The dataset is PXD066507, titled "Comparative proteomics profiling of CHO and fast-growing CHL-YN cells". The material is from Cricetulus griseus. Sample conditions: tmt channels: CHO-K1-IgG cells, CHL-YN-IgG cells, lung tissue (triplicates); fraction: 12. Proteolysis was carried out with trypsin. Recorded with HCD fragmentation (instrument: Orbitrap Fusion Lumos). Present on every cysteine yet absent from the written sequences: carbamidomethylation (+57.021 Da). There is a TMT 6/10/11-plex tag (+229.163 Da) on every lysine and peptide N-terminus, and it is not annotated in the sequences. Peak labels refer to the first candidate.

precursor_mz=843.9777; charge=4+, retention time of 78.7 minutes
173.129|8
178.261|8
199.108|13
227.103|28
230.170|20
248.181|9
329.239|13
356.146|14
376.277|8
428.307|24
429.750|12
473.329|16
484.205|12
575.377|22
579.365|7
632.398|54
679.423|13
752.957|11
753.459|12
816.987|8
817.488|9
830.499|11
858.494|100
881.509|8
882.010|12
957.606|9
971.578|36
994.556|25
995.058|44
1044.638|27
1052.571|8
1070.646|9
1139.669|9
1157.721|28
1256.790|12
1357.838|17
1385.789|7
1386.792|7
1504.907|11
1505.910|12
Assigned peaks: b_6 = 858.494, b_4 = 632.398, y_16 2+ M+1 = 995.058, b_7 = 971.578, y_9 = 1157.721, int(PE) = 227.103, y_8 = 1044.638, y_16 2+ = 994.556, b_2 = 428.307, b_3 = 575.377, intact tag = 230.170, y_11 = 1357.838, y_2 = 473.329, int(PEE) = 356.146, int(PE-CO) = 199.108, y_11 2+ = 679.423, b_1 = 329.239, y_10 = 1256.790, y_12 2+ M+1 = 753.459, int(PEEQ) = 484.205, y_12 M+1 = 1505.910, y_14 2+ M+1 = 882.010, y_12 2+ = 752.957, a_6 = 830.499, y_12 = 1504.907, b_9-H2O = 1139.669, y_13 2+ M+1 = 817.488, y_7 = 957.606, b_8 = 1070.646, y_14 2+ = 881.509, y_13 2+ = 816.987, y_1 = 376.277, b_11 M+1 = 1386.792, b_11 = 1385.789, y_9 2+ = 579.365
Candidate peptides:
1) VVFGPELVSLDPEEQFTVLSLSAGRPK [0.99]
Theoretical neutral mass: 3371.8746 Da | Explained intensity: 94%